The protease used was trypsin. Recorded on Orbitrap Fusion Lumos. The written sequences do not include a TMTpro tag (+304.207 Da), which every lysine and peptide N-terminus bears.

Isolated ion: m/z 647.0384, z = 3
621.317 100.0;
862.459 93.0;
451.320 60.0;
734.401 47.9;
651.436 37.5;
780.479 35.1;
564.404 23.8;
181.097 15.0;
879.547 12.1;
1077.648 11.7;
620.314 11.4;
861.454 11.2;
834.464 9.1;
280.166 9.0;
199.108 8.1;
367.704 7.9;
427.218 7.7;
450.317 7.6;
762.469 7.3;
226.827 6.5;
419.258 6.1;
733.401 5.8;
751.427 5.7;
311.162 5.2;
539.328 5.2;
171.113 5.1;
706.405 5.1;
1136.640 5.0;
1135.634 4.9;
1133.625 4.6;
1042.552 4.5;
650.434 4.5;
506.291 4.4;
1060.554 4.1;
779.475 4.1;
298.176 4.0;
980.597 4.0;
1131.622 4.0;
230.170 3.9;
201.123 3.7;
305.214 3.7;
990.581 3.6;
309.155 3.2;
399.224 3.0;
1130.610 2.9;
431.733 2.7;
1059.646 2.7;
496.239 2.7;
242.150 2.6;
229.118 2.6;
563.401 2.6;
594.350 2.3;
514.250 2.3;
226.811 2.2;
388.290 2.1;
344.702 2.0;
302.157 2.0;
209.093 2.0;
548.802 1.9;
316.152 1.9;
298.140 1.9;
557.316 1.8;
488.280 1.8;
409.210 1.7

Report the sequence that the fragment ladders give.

For the precursor at m/z 647.0384 in charge state 3+, the neutral mass is 1938.093 Da.

The y series is read from the C-terminus and starts from water plus a proton (19.018):
y1 451.320: +432.302 = K(+304.21)
y2 564.404: +113.084 = L/I
y3 651.436: +87.032 = S
y4 780.479: +129.043 = E
y5 879.547: +99.068 = V
y6 980.597: +101.050 = T
y7 1077.648: +97.051 = P
What is left from the last y ion to MH+: 861.45 = a gap that this step does not resolve

b series, reading in from the N-terminus, initial value a proton (1.007):
b1 419.258: +418.251 = N with the terminal +304.21
b2 506.291: +87.033 = S
b3 621.317: +115.026 = D
b4 734.401: +113.084 = L/I
b5 862.459: +128.058 = Q
b7 1060.554: +198.095 = a gap consistent with P + T

The match is the peptide NSDIQPTVESLK. Its calculated mass is 1938.092 Da. The steps do not tell L from I, so the letters chosen there are not shown by the ladders.

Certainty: secure, 99%
Fragment ions:
y(1) 451.320
y(2) 564.404
y(3) 651.436
y(4) 780.479
y(5) 879.547
y(6) 980.597
y(7) 1077.648
y(7)++ 539.328
b(1) 419.258
b(2) 506.291
b(3) 621.317
b(4) 734.401
b(5) 862.459
b(7) 1060.554
y(4)-H2O 762.469
y(7)-H2O 1059.646
y(8)-H2O++ 594.350
b(2)-H2O 488.280
b(7)-H2O 1042.552
a(4) 706.405
a(5) 834.464
internal PT-CO 171.113
internal PT-H2O 181.097
internal PT 199.108
internal TV 201.123
internal DI 229.118
internal IQ 242.150
internal PTV-H2O 280.166
internal SDI-H2O 298.140
internal PTV 298.176
internal SDI 316.152
internal PTVE 427.218
internal PTVES 514.250
tag ion 305.214